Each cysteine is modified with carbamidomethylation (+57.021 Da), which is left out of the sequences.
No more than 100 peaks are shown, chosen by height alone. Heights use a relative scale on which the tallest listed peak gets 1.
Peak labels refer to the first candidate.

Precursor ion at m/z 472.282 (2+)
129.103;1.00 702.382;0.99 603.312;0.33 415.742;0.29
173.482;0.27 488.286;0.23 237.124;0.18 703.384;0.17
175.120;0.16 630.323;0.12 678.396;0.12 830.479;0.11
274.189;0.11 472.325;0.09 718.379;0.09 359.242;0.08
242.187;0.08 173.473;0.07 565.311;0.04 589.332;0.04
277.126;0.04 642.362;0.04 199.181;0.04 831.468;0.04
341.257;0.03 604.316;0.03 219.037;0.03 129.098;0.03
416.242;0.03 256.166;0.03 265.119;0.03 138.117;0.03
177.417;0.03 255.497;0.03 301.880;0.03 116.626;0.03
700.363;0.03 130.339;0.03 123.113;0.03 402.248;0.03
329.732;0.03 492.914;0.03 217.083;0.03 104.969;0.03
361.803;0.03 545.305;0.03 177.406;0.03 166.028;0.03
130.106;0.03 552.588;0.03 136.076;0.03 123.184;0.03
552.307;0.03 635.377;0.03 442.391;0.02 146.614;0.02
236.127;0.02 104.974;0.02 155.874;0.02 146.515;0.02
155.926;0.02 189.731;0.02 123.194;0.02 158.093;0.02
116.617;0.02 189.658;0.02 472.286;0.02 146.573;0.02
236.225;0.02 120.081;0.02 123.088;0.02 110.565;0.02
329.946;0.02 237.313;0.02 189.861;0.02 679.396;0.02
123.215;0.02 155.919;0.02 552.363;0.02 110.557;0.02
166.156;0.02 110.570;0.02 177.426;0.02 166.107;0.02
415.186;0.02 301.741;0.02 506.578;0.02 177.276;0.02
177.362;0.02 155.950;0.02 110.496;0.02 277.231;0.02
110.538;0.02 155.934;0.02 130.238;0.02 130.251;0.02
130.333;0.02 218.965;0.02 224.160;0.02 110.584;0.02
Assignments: y1-17 (158.093), y1 (175.120), b2 (242.187), b3 (341.257), y3 (359.242), int VDEA (415.186), y7^2+ (415.742), y7^2+ 13C (416.242), parent^2+ (472.286), y4 (488.286), y5 (603.312), y5 13C (604.316), y6 (702.382), y6 13C (703.384), y7 (830.479)
First choice: IKVDEAIR
ID confidence: confident
Competing matches: none
PTMs: none | Molecular formula: C41H74N12O13 | Backbone bonds with an ion: 6 of 7 | Protein match: Translation initiation factor IF-2 (infB, Q72ER1) | Species: Nitratidesulfovibrio vulgaris | Precursor neutral mass: 942.549 Da | Order not fixed by the main ion series: A6-I7

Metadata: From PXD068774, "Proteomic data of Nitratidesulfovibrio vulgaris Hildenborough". The sample originates from Nitratidesulfovibrio vulgaris str. Hildenborough. The sample: strain: Hildenborough DSM 644; material: whole cell pellet; treatment: no sulfamethoxazole; dose: 0 µM; medium: hydrogen, acetate, sulfate; time: day 31, late stationary phase; extract: tryptic digest of crude extract. The enzyme used for digestion was trypsin. For these measurements the instrument was Orbitrap Fusion and fragmentation was done by HCD.